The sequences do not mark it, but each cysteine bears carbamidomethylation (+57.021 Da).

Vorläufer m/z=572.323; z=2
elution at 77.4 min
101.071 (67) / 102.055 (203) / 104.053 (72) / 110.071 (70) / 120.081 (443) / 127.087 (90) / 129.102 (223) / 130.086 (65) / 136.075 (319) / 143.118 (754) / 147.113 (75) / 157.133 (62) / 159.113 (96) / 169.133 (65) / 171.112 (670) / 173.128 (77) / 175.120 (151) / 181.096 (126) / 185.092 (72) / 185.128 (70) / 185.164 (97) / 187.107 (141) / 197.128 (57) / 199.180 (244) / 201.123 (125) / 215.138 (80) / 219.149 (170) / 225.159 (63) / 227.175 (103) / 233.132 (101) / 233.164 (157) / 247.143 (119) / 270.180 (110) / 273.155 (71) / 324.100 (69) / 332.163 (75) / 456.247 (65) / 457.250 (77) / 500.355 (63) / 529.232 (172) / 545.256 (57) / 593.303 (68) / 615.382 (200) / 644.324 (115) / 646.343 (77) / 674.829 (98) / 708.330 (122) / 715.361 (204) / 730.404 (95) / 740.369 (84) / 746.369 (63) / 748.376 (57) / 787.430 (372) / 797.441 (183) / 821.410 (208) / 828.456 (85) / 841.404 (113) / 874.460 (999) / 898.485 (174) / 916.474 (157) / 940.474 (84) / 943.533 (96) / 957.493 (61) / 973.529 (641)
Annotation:
y1	175.120
y4	500.355
y5	615.382
y6	730.404
y7	787.430
y8	874.460
y9	973.529
b2	171.112
b3	270.180
a2	143.118
First choice: AVVSGDDLVLR
Estimated probability: 0.99
Elemental formula: C49H86N14O17 | Calculated mass: 1142.6295 Da | Cleavages seen: 7 of 10 | Neutral mass: 1142.631 Da

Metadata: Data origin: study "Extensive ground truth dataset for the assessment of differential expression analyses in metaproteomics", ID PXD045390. Proteolytic enzyme: trypsin. Spectra from Orbitrap Exploris 480, fragmentation method HCD.